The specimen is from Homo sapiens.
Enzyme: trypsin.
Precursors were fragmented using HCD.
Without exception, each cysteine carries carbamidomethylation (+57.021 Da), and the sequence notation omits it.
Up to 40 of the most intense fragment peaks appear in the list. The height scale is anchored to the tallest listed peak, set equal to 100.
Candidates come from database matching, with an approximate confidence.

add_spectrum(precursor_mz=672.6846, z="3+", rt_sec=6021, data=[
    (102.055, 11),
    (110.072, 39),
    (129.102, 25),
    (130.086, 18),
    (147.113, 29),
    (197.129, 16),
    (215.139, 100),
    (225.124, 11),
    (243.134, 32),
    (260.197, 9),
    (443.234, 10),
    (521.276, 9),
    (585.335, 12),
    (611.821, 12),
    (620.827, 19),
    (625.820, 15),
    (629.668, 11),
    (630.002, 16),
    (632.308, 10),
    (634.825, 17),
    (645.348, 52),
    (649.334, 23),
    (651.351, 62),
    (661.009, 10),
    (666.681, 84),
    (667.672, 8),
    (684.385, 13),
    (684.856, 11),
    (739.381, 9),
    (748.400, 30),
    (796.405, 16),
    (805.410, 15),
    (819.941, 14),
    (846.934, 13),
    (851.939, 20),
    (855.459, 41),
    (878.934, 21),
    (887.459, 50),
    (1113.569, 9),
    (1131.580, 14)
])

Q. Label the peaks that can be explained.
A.
- 147.113: y1
- 260.197: y2
- 521.276: y4
- 649.334: y5
- 748.400: y6
- 443.234: y7^2
- 851.939: y14^2
- 887.459: y15^2
- 629.668: y16^3
- 243.134: b2
- 1131.580: b10
- 634.825: b11^2
- 805.410: b14^2
- 878.934: b15^2
- 129.102: y1-H2O
- 130.086: y1-NH3
- 585.335: y5-CH4SO
- 632.308: y5-NH3
- 819.941: y14-CH4SO^2
- 855.459: y15-CH4SO^2
- 225.124: b2-H2O
- 1113.569: b10-H2O
- 625.820: b11-H2O^2
- 739.381: b13-H2O^2
- 796.405: b14-H2O^2
- 102.055: a1
- 215.139: a2
- 651.351: p-CH4SO^3
- 666.681: p-H2O^3
- 110.072: imm H
- 630.002: y16^3 isotope

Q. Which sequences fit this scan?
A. ELATVRTICSHVQNM(+15.99)IK
Conf.: confident